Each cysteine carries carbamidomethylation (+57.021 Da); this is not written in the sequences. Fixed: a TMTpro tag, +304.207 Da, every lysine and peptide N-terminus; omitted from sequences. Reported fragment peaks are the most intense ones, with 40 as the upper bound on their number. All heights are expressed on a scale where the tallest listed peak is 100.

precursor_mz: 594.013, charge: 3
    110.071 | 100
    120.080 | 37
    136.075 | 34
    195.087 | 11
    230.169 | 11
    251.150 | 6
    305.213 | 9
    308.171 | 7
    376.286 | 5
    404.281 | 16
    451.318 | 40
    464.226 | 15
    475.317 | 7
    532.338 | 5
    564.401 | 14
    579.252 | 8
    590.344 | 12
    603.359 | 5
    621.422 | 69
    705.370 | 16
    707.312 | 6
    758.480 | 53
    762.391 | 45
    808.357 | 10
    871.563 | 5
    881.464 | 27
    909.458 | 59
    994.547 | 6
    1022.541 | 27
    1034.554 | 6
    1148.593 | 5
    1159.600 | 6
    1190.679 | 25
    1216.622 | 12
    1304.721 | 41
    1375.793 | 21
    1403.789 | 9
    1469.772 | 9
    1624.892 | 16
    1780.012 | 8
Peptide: VADDGFLHGIK (99%)
Formula: C69[13C]14H132N16[15N]4O22 | Calculated mass: 1779.0176 Da | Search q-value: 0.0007 | Neutral mass: 1779.017 Da
Interpreted peaks: 451.318 [y1]; 564.401 [y2]; 621.422 [y3]; 758.480 [y4]; 871.563 [y5]; 1190.679 [y8]; 404.281 [b1]; 475.317 [b2]; 590.344 [b3]; 705.370 [b4]; 762.391 [b5]; 909.458 [b6]; 1022.541 [b7]; 1159.600 [b8]; 1216.622 [b9]; 376.286 [a1]; 881.464 [a6]; 994.547 [a7]; 1780.012 [precursor]; 195.087 [internal-HG]; 251.150 [internal-LH]; 308.171 [internal-LHG]; 110.071 [imm H]; 120.080 [imm F]; 305.213 [tag ion]

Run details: Enzymatic digestion was performed using trypsin. For these measurements the instrument was Orbitrap Exploris 480. Processing: isotope clusters collapsed and converted to charge 1; other peaks left as measured.